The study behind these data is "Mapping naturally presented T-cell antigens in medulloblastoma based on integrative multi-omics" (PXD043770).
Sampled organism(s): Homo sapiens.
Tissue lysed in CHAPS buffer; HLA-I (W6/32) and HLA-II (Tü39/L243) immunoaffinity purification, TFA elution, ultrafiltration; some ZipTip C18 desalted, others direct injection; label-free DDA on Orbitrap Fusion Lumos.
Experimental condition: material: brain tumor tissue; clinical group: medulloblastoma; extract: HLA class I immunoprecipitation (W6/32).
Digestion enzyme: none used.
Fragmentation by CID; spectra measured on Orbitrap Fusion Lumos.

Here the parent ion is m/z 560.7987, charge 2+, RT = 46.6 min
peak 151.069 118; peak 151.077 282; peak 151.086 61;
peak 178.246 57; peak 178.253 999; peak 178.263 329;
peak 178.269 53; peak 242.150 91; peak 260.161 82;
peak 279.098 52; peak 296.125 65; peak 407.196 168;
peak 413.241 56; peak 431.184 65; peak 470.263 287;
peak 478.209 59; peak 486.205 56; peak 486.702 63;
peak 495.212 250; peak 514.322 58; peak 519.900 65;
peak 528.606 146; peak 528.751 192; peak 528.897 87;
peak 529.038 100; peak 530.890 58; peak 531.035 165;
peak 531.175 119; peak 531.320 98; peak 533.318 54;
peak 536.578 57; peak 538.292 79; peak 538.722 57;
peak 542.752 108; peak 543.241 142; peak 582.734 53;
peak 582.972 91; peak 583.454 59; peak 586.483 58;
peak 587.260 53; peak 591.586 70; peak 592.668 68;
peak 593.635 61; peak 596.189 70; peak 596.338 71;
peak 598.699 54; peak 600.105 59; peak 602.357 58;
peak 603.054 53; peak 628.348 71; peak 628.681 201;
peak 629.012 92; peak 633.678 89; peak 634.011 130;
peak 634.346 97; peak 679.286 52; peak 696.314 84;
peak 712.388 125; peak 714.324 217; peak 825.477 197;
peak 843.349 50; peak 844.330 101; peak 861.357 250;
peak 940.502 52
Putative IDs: {"RHFGTILNY": "90%"}
Mods: none | Share of listed intensity explained: 10% | Backbone bonds with an ion: 3 of 8 | From protein: BTB/POZ domain-containing adapter for CUL3-mediated RhoA degradation protein 1 (KCTD13, Q8WZ19) | Location: 91-99 | Organism: Homo sapiens | Measured neutral mass: 1119.583 Da | Residues whose order the peaks leave open: R1-I6
Peaks accounted for: 279.098 y2-NH3, 296.125 y2, 413.241 b7++, 470.263 b8++, 712.388 b6, 825.477 b7